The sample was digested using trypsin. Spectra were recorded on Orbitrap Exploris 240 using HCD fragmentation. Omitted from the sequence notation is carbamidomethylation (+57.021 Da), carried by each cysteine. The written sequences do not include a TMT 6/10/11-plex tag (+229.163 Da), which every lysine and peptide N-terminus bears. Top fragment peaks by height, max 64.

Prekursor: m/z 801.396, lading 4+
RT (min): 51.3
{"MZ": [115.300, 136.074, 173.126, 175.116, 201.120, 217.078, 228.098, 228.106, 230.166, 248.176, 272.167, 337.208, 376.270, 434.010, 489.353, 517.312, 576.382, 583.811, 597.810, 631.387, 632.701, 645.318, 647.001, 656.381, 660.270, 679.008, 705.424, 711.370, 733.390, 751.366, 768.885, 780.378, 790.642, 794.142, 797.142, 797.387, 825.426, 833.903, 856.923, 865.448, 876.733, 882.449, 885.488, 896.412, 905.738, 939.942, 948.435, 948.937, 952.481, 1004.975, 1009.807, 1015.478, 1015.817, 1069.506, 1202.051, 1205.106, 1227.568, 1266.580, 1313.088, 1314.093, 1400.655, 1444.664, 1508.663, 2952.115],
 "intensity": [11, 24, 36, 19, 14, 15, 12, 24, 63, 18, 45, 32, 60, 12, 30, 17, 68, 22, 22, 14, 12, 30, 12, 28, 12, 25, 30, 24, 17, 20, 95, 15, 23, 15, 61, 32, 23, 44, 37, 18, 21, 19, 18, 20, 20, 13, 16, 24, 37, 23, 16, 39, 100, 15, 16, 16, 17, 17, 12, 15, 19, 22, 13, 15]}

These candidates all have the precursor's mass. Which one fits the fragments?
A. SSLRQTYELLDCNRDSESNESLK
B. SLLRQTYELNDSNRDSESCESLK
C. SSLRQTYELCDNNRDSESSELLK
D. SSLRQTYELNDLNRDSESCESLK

The answer is SSLRQTYELNDLNRDSESCESLK, option D.

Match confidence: secure
Matched peaks:
m/z 136.074: immonium Y
m/z 173.126: internal SL-CO
m/z 201.120: internal SL
m/z 217.078: internal SE
m/z 230.166: cleaved tag
m/z 337.208: b4 2+
m/z 376.270: y1
m/z 489.353: y2
m/z 517.312: b3
m/z 576.382: y3
m/z 597.810: b8 2+
m/z 656.381: b4-NH3
m/z 679.008: b15 3+
m/z 705.424: y4
m/z 711.370: b10 2+
m/z 768.885: b11 2+
m/z 797.142: p-NH3 4+
m/z 797.387: p-NH3 4+ iso1
m/z 825.426: b12 2+
m/z 833.903: y12 2+
m/z 865.448: y5
m/z 882.449: b13 2+
m/z 885.488: b6-NH3
m/z 948.435: y14 2+
m/z 948.937: y14 2+ iso1
m/z 952.481: y6
m/z 1004.975: y15 2+
m/z 1069.506: y16 2+
m/z 1314.093: b20 2+